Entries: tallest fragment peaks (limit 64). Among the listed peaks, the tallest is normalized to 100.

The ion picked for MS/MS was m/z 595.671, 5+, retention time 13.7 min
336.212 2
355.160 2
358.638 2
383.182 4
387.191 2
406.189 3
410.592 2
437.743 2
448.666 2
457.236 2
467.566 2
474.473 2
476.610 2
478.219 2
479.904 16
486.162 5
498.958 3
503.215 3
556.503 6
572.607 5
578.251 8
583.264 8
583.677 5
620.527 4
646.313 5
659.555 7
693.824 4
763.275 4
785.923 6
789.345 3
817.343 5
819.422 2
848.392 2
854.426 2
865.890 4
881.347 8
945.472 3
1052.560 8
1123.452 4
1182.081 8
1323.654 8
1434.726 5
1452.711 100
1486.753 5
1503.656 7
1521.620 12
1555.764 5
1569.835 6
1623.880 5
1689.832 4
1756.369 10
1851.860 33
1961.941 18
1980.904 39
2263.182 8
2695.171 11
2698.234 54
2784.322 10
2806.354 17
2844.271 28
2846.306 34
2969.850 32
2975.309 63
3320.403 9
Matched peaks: 406.189 y4, 1052.560 y9, 1323.654 y11, 1452.711 y12, 1851.860 y15, 1980.904 y16, 2698.234 y22, 881.347 b7, 1123.452 b9, 1434.726 y12-H2O, 817.343 b13-H2O²⁺
Suggested sequence: (ac)-SFGRDM(ox)ELEHFDERDKAQRYSRGS, probability 90%
Bond coverage: 8 of 23
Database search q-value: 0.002
Protein's organism: Rattus norvegicus
Precursor neutral mass: 2973.319 Da

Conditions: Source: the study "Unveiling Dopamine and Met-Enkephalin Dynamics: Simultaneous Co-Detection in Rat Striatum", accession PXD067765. The sample under study is from Rattus norvegicus. Recorded for this sample: material: striatal slice releasate; extract: C18 microbead capture. A protease was not used on the sample before the peptides were measured. Instrument used: timsTOF Pro 2.